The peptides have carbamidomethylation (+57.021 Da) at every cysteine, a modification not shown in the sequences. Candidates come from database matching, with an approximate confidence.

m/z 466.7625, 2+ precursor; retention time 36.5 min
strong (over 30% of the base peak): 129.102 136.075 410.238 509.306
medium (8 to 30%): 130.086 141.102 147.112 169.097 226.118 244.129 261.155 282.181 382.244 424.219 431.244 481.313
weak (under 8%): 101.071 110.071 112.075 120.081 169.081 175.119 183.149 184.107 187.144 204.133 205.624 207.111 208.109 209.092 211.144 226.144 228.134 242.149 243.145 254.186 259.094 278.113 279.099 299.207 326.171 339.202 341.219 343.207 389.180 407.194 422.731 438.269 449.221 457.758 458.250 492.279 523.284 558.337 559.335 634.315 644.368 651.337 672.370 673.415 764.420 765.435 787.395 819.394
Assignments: 147.112 = y1 +K | 424.219 = y4 +GGY | 523.284 = y5 +V | 226.118 = b2 +QP | 339.202 = b3 +I | 410.238 = b4 +A | 509.306 = b5 +V | 129.102 = y1-H2O | 130.086 = y1-NH3 | 407.194 = y4-NH3 | 208.109 = b2-H2O | 209.092 = b2-NH3 | 492.279 = b5-NH3 | 101.071 = a1 | 382.244 = a4 | 481.313 = a5 | 457.758 = prec-H2O++ | 458.250 = prec-NH3++ | 183.149 = int PI-CO | 211.144 = int PI | 228.134 = int AVG | 278.113 = int GGY | 282.181 = int PIA | 341.219 = int IAVG | 438.269 = int PIAVG | 136.075 = immonium Y
Peptide call: QPIAVGGYK, 95%
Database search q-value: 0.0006 | Source protein: [Pyruvate dehydrogenase [acetyl-transferring]]-phosphatase 1, mitochondrial (PDP1, Q9P0J1) | Protein positions: 444-452 | Neutral mass: 931.510 Da

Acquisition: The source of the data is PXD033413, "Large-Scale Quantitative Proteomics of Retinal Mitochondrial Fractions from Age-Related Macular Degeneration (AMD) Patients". Source species: Homo sapiens. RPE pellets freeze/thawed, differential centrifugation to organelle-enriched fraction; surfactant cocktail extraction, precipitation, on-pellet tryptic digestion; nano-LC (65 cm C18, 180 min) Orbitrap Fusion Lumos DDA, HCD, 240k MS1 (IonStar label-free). Sample conditions: material: retinal pigment epithelium, organelle-enriched fraction; clinical group: early AMD (Minnesota Grading System stage 2). Protein cleavage by trypsin. Source instrument: Orbitrap Fusion Lumos.